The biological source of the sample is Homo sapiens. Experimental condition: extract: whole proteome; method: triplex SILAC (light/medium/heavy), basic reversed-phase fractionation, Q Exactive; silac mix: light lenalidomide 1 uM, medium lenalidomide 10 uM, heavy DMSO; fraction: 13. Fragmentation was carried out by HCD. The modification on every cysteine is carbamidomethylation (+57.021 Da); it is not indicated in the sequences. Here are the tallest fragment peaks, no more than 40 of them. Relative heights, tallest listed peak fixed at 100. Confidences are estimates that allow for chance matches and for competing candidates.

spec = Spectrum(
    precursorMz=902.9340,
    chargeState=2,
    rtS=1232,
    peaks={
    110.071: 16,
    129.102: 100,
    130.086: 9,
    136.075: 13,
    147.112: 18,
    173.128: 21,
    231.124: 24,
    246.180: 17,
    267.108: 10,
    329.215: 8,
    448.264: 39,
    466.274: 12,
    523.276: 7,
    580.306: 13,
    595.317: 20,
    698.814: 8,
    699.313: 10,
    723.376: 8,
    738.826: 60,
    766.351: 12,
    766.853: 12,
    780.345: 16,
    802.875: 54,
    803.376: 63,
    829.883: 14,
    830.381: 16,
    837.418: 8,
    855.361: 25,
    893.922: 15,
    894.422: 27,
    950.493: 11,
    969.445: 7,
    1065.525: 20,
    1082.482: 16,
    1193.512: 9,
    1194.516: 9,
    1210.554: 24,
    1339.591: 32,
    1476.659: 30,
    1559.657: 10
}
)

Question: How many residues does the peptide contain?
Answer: Length: 16 residues.

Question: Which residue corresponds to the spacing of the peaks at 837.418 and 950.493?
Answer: Spacing 113.075 -> leucine or isoleucine (L/I), residue mass 113.084.

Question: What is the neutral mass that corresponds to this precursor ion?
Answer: Mass (neutral) 1803.853 Da, computed as (m/z − 1.00728) × 2.

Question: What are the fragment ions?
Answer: 110.071 -> H immonium, 129.102 -> y1-H2O, 130.086 -> y1-NH3, 136.075 -> Y immonium, 147.112 -> y1, 173.128 -> a2, 246.180 -> y2, 267.108 -> internal HE, 329.215 -> b3, 448.264 -> b4-H2O, 466.274 -> b4, 580.306 -> y6, 595.317 -> b5, 698.814 -> b13++, 699.313 -> b13++ isotope, 723.376 -> b6, 738.826 -> y13++, 780.345 -> b14++, 802.875 -> y14++, 803.376 -> y14++ isotope, 829.883 -> b15++, 830.381 -> b15++ isotope, 837.418 -> b7, 855.361 -> y8, 893.922 -> precursor-H2O++, 894.422 -> precursor-NH3++, 950.493 -> b8, 1065.525 -> b9, 1082.482 -> y10, 1193.512 -> y11-NH3, 1194.516 -> y11-NH3 isotope, 1210.554 -> y11, 1339.591 -> b12, 1476.659 -> y13

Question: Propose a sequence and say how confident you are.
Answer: TVKHEQNIDCGGGYVK (99%)